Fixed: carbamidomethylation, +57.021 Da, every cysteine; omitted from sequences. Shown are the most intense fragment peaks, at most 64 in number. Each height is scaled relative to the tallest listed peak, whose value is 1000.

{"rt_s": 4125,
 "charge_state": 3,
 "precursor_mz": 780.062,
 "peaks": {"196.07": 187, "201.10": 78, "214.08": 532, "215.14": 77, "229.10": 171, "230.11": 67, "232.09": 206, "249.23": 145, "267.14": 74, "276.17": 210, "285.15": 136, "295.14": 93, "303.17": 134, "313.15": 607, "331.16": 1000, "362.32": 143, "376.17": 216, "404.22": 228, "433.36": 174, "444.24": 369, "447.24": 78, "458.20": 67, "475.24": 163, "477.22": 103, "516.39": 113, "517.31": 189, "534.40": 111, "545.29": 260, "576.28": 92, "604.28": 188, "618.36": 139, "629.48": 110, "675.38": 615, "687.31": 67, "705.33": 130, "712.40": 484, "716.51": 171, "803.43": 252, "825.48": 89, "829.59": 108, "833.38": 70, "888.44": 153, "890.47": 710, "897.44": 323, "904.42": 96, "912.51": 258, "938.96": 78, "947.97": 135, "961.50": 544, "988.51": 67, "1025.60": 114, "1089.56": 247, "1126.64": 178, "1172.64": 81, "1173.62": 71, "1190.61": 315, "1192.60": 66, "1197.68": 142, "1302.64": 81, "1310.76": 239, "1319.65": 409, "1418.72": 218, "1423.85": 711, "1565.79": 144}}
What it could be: {"(+43.01)-STVLTPMFVETQASQGTLQTR": 0.99}
Modified residues: carbamylation on the N-terminus | Formula: C99H164N28O35S | Monoisotopic mass: 2337.1635 Da | Intensity explained: 67% | Backbone bonds with an ion: 17 of 20 | Protein: DNA-dependent protein kinase catalytic subunit (PRKDC, P78527) | Species: Homo sapiens | Neutral mass: 2337.164 Da | Residues whose order the peaks leave open: S1-T2, P6-M7, T20-R21
Assignments: {"b3": 331.16, "y8": 890.47, "y6": 675.38, "b3-H2O": 313.15, "y9": 961.50, "b2-H2O": 214.08, "y12": 1319.65, "b4": 444.24, "y16++": 897.44, "y11": 1190.61, "b5": 545.29, "y7": 803.43, "y10": 1089.56, "y3": 404.22, "y13": 1418.72, "int(PMF)": 376.17, "y2": 276.17, "b2": 232.09, "y4": 517.31, "int(PMFVE)": 604.28, "int(PM)": 229.10, "int(PMFV)": 475.24, "y16-H2O++": 888.44, "y14": 1565.79, "y5": 618.36, "y17++": 947.97, "a3": 303.17, "int(PMFVET)": 705.33, "int(TPMF)": 477.22, "int(PM-CO)": 201.10, "y17-H2O++": 938.96, "int(LT)": 215.14, "int(TQ)": 230.11}

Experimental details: In terms of species, the sample is from Homo sapiens. Conditions of this sample: strain: BT-474; material: cultured breast cancer cells; extract: full proteome, hydrophilic strong anion exchange fractionation; fraction: 4. enzyme=trypsin. Precursor fragmentation: HCD.